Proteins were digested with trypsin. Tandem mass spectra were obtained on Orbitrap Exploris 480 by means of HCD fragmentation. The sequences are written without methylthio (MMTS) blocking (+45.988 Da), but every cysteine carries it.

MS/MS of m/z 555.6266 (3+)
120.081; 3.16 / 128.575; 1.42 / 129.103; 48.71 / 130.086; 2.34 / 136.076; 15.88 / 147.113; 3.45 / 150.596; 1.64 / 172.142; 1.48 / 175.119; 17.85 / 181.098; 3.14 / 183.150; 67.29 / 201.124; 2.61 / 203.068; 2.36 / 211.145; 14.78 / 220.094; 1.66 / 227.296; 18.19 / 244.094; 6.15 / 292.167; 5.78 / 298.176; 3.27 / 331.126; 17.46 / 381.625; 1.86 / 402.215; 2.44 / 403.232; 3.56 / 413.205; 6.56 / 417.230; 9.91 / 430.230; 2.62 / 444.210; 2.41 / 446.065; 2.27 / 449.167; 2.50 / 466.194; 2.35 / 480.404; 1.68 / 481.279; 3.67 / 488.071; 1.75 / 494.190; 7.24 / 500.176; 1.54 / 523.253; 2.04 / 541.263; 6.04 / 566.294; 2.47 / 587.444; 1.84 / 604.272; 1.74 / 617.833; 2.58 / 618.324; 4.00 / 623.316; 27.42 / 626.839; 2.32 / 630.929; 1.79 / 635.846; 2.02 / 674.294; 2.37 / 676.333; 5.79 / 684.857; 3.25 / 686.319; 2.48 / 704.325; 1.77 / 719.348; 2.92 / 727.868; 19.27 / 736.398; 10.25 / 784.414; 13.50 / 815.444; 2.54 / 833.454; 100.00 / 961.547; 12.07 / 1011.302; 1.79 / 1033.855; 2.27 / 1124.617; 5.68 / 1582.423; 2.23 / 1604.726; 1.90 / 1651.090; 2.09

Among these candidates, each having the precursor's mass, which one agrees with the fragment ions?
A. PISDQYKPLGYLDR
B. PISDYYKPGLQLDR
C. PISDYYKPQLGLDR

A, that is, PISDQYKPLGYLDR. Matched b and y fragment ions: 18 for A, 8 for B and 8 for C.

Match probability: 0.99
Marked peaks: 175.119 = y1; 403.232 = y3; 566.294 = y4; 623.316 = y5; 736.398 = y6; 833.454 = y7; 417.230 = y7++; 961.547 = y8; 481.279 = y8++; 1124.617 = y9; 626.839 = y10++; 727.868 = y12++; 784.414 = y13++; 211.145 = b2; 298.176 = b3; 413.205 = b4; 541.263 = b5; 704.325 = b6; 815.444 = y7-H2O; 617.833 = y10-H2O++; 618.324 = y10-NH3++; 523.253 = b5-H2O; 686.319 = b6-H2O; 183.150 = a2; 676.333 = a6; 201.124 = internal IS; 203.068 = internal SD; 244.094 = internal DQ; 292.167 = internal YK; 331.126 = internal SDQ; 444.210 = internal ISDQ; 494.190 = internal SDQY; 136.076 = imm(Y)